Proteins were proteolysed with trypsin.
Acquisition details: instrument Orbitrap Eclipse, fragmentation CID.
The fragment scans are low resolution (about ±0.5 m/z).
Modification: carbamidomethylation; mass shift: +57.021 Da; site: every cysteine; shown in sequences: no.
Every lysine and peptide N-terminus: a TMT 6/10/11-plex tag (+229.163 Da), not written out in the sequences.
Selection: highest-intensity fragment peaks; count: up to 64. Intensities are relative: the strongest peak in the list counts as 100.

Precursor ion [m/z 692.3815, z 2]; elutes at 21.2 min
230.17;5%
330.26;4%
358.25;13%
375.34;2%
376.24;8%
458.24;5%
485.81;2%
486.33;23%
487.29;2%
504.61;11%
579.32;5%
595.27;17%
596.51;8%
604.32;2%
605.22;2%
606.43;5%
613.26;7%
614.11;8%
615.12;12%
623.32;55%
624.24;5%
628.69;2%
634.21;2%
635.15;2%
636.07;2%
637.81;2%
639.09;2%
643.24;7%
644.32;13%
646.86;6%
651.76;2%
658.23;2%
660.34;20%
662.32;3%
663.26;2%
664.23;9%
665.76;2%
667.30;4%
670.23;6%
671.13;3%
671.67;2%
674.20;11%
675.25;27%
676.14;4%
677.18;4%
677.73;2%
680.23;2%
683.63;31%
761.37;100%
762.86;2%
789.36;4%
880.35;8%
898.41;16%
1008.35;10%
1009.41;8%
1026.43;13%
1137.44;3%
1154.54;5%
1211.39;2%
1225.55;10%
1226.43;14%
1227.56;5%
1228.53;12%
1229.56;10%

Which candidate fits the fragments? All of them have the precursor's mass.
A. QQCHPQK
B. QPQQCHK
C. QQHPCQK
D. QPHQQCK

C, which is QQHPCQK. Matched b and y ions per candidate: 8 for A, 5 for B, 11 for C and 6 for D.

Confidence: 99%
Fragment annotation:
376.24: y1
664.23: y3
761.37: y4
898.41: y5
1026.43: y6
358.25: b1
486.33: b2
623.32: b3
880.35: b5
1008.35: b6
606.43: b3-NH3
330.26: a1
458.24: a2
595.27: a3
683.63: parent-H2O 2+
624.24: b3 isotope